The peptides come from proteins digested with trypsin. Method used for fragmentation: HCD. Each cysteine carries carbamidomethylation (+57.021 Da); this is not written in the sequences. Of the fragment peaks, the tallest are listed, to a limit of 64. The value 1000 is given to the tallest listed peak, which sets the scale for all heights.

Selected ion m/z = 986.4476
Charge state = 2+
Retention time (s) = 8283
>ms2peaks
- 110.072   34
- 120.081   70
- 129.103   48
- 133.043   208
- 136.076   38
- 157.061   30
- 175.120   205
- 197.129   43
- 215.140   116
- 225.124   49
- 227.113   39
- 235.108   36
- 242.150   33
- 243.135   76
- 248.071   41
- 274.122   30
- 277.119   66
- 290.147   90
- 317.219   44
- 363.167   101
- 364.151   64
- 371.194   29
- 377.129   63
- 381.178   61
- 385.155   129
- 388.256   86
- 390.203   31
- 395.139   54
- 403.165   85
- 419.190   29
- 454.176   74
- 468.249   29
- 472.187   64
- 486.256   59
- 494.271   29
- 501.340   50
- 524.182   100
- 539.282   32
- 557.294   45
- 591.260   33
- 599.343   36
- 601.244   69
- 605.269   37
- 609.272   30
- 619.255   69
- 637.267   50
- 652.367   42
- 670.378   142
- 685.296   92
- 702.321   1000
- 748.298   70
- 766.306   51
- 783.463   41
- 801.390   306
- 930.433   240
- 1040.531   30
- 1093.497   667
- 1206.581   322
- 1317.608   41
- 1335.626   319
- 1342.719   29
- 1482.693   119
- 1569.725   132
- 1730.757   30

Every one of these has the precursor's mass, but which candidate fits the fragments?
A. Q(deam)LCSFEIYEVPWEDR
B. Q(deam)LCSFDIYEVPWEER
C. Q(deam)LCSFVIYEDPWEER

A. Count the b and y ions that match: 16 for A, 7 for B and 7 for C.

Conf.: 0.99
Peak assignments: immonium F at 120.081, immonium C(cam) at 133.043, immonium Y at 136.076, y1 at 175.120, internal-VP at 197.129, a2 at 215.140, b2-H2O at 225.124, internal-SF at 235.108, b2 at 243.135, internal-CS at 248.071, internal-LC at 274.122, internal-FE at 277.119, y2 at 290.147, internal-SFE at 364.151, internal-CSF-H2O at 377.129, b3-H2O at 385.155, internal-FEI at 390.203, internal-CSF at 395.139, b3 at 403.165, y3 at 419.190, b4-H2O at 472.187, internal-CSFE at 524.182, y4 at 605.269, a5 at 609.272, b5-H2O at 619.255, b5 at 637.267, y5-NH3 at 685.296, y5 at 702.321, b6-H2O at 748.298, b6 at 766.306, y6 at 801.390, y7 at 930.433, y8 at 1093.497, y9 at 1206.581, y10-H2O at 1317.608, y10 at 1335.626, y11 at 1482.693, y12 at 1569.725